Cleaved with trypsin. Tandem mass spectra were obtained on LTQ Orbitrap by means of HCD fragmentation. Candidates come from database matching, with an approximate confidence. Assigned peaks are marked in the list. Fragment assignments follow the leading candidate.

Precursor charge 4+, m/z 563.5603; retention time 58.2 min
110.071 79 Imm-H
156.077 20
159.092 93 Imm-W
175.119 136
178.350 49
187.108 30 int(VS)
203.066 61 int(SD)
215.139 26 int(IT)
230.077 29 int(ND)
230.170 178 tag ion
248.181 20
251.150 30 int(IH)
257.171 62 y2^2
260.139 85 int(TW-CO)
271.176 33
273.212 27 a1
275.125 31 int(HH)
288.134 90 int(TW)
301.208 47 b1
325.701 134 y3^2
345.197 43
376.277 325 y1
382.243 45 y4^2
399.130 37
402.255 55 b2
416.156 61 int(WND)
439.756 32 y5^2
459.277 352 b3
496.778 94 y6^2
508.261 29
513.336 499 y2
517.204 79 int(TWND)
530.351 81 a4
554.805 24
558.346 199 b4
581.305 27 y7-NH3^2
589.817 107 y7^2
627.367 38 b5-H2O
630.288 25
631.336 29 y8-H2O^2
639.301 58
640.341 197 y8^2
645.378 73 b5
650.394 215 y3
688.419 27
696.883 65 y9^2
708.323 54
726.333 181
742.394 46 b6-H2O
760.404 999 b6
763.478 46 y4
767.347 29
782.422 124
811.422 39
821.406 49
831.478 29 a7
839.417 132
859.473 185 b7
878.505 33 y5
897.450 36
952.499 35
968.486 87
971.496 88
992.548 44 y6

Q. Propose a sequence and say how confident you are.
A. [+229.1629]-ATGVSDVITWNDIHHK[+229.1629] 0.99

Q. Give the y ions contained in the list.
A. y1, y2, y3, y4, y5, y6, y7, y8 and y9.

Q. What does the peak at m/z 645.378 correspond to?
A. Ion b5 is the peak at m/z 645.378: the first 5 residues (ATGVS), charge 1+.

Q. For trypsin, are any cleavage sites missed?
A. The peptide contains none.